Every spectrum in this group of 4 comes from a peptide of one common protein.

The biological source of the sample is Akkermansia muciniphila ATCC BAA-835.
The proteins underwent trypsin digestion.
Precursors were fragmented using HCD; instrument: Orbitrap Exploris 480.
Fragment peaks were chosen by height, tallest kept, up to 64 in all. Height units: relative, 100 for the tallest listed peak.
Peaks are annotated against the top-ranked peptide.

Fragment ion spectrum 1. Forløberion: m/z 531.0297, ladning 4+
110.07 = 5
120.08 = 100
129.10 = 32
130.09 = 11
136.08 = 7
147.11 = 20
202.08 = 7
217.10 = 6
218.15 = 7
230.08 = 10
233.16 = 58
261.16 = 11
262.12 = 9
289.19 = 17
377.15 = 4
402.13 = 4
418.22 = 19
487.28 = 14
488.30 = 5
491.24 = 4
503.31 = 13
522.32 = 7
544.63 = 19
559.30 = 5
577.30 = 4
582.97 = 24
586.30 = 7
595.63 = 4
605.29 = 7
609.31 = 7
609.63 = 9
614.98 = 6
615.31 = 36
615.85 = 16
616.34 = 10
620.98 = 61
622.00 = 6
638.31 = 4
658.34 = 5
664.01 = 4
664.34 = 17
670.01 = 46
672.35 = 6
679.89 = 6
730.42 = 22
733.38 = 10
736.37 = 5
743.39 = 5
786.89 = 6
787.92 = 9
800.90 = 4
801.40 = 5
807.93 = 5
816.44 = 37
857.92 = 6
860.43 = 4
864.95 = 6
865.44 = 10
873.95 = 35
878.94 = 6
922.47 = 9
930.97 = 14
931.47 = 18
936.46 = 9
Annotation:
120.08  immonium F
620.98  y17³⁺
233.16  a2
670.01  y18³⁺
816.44  y15²⁺
873.95  y16²⁺
129.10  y1-H2O
582.97  y16³⁺
730.42  y13²⁺
147.11  y1
544.63  y15³⁺
931.47  y17²⁺ iso1
289.19  y3
615.85  y11²⁺
487.28  y13³⁺
930.97  y17²⁺
261.16  b2
130.09  y1-NH3
865.44  y16-NH3²⁺
230.08  internal-ND
733.38  y7
922.47  y17-NH3²⁺
787.92  y14²⁺
262.12  internal-FN
218.15  y2
202.08  internal-NS
605.29  y6
864.95  y16-H2O²⁺
679.89  y12²⁺
559.30  y10²⁺
807.93  y15-NH3²⁺
491.24  y5
377.15  internal-FND
402.13  internal-NDGD
Shortlist:
#1 LFNDGDTKLRLDKNSDAAK [confident]

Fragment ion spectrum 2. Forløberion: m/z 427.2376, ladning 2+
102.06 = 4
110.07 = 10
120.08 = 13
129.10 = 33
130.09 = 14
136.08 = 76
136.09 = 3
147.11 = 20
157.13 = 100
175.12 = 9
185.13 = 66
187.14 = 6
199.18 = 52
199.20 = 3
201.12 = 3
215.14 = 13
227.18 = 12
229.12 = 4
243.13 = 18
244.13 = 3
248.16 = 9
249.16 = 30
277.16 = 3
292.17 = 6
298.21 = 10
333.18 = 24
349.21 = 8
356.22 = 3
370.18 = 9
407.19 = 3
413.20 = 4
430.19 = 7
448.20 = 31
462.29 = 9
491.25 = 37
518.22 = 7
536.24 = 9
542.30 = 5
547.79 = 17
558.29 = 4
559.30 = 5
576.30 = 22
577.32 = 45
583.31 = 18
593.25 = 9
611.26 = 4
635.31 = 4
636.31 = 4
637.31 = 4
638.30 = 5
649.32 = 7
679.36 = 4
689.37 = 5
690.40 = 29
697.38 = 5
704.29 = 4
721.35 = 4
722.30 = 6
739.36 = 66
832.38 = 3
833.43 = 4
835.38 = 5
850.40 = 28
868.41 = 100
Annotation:
136.08  immonium Y
577.32  y5
129.10  y1-H2O
249.16  a2
690.40  y6
147.11  y1
130.09  y1-NH3
462.29  y4
248.16  y2
349.21  y3
559.30  y5-H2O
277.16  b2
Shortlist:
#1 YLDLTTK [confident]
Looks chimeric with: IALIEYKDGEK [z=3] - b2 185.13, b3 298.21, y3 333.18, y4 448.20, y5 576.30, y6 739.36, y7 868.41

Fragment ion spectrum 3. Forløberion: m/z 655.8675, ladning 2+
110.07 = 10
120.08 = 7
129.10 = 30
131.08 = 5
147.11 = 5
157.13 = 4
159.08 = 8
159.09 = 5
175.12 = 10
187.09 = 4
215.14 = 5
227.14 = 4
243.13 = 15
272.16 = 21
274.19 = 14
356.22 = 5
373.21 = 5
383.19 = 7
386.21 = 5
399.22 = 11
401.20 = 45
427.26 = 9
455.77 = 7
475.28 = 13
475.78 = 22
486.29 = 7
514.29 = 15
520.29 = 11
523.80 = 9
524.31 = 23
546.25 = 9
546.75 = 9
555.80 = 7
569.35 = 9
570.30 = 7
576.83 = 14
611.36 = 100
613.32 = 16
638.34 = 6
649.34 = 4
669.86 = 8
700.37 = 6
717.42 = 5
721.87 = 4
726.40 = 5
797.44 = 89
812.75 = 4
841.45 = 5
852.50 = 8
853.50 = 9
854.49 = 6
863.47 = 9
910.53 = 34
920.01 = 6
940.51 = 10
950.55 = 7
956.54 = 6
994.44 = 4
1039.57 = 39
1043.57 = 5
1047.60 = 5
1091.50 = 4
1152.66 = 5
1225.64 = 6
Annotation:
611.36  y5
797.44  y6
401.20  b4
1039.57  b9
910.53  y7
272.16  b3
514.29  b5
243.13  internal-IE
576.83  y9²⁺
399.22  y6²⁺
520.29  b9²⁺
175.12  y1
427.26  internal-AIEI
159.08  b2
383.19  b4-H2O
455.77  y7²⁺
700.37  b6
356.22  internal-IEI
159.09  immonium W
1152.66  y9
373.21  a4
215.14  internal-IE-CO
131.08  a2
386.21  y3
Shortlist:
#1 SAIEIWPKNPR [confident]

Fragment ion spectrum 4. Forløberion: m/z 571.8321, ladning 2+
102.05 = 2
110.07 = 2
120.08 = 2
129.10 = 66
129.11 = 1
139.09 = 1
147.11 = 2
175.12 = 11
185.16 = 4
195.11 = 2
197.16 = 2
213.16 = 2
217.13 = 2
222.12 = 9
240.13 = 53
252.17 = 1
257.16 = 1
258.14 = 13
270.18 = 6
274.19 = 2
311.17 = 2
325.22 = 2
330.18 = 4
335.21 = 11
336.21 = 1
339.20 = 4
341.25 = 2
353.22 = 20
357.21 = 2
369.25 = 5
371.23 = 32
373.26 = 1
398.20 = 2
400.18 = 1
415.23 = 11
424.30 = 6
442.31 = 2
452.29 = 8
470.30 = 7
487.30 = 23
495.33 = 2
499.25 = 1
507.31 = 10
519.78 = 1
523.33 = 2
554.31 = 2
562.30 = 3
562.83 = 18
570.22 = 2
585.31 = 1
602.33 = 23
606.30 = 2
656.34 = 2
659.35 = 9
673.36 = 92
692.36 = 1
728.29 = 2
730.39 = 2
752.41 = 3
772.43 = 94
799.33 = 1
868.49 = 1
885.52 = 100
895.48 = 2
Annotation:
885.52  y8
772.43  y7
673.36  y6
240.13  b2-H2O
371.23  b3
487.30  y4
602.33  y5
353.22  b3-H2O
562.83  p-H2O²⁺
258.14  b2
175.12  y1
507.31  y9²⁺
452.29  b4-H2O
470.30  b4
185.16  internal-LV-CO
341.25  internal-KLV
213.16  internal-LV
102.05  a1
274.19  y2
523.33  b5-H2O
400.18  internal-VADN
373.26  y3
868.49  y8-NH3
257.16  y2-NH3
Shortlist:
#1 EKLVADNVVR [confident]

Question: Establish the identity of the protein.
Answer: Tetratricopeptide repeat protein (Amuc_0965, B2UQR2).

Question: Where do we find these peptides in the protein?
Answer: EKLVADNVVR (117-126), LFNDGDTKLRLDKNSDAAK (277-295), SAIEIWPKNPR (445-455), YLDLTTK (563-569).

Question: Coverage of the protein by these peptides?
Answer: Out of 624 residues, 47; that is 8%.